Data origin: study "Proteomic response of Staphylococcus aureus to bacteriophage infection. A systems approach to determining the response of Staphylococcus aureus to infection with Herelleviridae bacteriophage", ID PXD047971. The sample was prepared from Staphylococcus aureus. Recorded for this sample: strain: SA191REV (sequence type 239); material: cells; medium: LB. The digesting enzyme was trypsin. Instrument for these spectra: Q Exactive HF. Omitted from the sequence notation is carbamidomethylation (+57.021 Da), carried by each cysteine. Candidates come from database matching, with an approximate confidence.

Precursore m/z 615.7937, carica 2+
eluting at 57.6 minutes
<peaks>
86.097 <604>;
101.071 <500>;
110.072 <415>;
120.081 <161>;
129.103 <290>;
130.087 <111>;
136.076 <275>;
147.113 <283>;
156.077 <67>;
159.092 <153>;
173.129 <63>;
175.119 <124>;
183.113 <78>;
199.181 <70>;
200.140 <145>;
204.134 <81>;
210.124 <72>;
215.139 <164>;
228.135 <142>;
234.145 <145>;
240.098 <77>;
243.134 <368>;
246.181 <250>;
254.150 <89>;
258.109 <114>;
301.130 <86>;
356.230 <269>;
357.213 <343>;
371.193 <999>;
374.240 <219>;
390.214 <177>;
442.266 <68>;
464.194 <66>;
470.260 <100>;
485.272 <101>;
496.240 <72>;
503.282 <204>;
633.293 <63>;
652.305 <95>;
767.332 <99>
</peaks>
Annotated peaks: 147.113: y1 +K; 234.145: y2 +S; 496.240: y4 +FD; 633.293: y5 +H; 129.103: y1-H2O; 130.087: y1-NH3; 254.150: b3-H2O; 464.194: internal-YYH; 86.097: imm L/I; 110.072: imm H; 120.081: imm F; 136.076: imm Y
Peptide: ASLYYHFDSK
Estimated confidence: 90%
Mods: none | Formula: C58H79N13O17 | Precursor mass error: +0.9 ppm | Backbone bonds with an ion: 4 of 9 | From protein: Biofilm operon icaADBC HTH-type negative transcriptional regulator IcaR (icaR, Q7A2K5) | Neutral mass: 1229.573 Da | Order not shown by the fragments: A1-Y5, F7-D8